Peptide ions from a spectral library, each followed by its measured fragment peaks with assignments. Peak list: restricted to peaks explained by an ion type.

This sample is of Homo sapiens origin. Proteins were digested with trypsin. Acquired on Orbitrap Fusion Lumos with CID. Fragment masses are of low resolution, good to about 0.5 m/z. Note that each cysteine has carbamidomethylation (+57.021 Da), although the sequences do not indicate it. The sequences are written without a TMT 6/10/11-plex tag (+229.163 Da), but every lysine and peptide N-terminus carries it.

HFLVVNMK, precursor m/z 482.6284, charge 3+
311.4(0.15) y(3)++
314.4(0.27) b(3)++
360.6(0.12) y(4)++
364.0(1.00) b(4)++
376.3(0.55) y(1)
377.3(0.15) y(1) 13C
410.5(0.07) y(5)++
413.6(0.82) b(5)++
470.7(0.85) b(6)++
507.4(0.31) y(2)
508.3(0.14) y(2) 13C
536.2(0.48) b(7)++
604.4(0.12) y(3)-NH3
621.4(0.47) y(3)
627.4(0.13) b(3)
720.5(0.13) y(4)
726.5(0.22) b(4)
825.6(0.06) b(5)
How sure: firm, 98%